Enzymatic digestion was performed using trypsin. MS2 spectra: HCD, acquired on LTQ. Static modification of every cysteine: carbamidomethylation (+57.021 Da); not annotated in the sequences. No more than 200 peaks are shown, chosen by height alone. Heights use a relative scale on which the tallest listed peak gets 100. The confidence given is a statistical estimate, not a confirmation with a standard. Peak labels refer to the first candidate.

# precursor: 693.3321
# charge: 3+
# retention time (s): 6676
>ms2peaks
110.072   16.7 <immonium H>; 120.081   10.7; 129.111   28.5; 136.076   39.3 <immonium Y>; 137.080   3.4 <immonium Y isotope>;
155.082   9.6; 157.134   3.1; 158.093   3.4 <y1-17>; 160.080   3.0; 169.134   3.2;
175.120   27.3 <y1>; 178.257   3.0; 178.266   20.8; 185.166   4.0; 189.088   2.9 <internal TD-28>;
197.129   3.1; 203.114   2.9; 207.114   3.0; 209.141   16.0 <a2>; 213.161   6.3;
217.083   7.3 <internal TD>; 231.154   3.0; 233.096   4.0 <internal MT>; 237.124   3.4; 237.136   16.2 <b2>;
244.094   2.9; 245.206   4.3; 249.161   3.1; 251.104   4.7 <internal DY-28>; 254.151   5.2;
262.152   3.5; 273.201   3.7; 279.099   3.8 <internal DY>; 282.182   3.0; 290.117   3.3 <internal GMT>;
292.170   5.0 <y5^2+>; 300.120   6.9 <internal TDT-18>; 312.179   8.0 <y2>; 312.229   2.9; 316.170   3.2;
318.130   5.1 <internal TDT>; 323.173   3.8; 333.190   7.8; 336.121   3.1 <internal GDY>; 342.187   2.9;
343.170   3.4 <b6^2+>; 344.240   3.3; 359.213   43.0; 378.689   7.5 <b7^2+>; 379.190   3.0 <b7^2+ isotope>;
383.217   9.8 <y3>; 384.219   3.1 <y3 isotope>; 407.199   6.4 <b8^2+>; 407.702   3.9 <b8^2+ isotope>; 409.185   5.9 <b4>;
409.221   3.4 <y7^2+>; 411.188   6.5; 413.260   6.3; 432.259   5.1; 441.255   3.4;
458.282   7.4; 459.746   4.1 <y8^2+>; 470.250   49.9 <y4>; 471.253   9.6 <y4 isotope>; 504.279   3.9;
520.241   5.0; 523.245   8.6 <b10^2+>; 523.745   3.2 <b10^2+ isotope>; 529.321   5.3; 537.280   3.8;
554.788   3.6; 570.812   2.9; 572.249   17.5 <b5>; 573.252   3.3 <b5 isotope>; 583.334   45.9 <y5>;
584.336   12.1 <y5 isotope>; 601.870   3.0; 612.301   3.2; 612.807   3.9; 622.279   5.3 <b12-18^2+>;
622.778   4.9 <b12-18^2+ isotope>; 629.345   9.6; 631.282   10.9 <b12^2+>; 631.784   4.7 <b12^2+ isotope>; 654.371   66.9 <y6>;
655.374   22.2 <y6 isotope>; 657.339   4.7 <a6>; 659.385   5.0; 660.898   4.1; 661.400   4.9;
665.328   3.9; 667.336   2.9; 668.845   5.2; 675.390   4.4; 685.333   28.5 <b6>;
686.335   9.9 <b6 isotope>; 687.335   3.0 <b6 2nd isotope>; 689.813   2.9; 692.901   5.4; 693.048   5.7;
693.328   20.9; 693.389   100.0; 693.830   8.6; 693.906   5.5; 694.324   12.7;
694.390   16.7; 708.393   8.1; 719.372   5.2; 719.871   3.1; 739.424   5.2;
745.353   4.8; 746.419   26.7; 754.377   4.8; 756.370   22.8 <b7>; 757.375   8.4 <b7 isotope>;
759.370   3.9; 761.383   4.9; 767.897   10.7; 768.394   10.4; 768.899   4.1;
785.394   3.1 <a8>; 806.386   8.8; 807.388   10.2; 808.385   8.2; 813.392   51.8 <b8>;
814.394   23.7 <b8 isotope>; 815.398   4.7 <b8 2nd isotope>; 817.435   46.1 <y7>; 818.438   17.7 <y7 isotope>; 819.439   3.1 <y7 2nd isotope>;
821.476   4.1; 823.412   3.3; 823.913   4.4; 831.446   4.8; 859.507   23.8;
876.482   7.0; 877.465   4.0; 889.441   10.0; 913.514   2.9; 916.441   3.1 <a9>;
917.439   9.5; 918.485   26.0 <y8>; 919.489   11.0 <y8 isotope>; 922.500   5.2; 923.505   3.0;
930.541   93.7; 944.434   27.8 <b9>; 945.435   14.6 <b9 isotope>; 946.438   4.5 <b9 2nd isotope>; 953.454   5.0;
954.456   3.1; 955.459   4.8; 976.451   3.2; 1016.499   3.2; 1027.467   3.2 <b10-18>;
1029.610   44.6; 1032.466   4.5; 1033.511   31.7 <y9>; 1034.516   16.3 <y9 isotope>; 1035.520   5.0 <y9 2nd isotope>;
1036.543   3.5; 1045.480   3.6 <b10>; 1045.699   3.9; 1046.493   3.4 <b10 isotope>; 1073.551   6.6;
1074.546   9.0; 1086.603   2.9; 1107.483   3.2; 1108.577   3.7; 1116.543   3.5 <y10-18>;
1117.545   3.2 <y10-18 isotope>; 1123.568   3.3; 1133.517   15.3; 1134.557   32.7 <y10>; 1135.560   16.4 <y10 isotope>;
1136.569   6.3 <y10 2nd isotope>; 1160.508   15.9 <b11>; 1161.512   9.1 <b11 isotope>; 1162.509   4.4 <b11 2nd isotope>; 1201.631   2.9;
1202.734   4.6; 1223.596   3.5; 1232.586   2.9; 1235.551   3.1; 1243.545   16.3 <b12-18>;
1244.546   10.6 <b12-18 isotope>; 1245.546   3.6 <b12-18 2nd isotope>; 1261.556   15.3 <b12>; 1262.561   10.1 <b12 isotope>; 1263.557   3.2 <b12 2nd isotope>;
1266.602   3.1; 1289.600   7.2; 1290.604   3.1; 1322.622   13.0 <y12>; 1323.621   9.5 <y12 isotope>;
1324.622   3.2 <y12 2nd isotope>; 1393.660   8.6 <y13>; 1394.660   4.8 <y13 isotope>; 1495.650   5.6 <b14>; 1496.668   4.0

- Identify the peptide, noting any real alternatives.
  HVGDYLAGMTDTYAISAHR (very strong, 99%)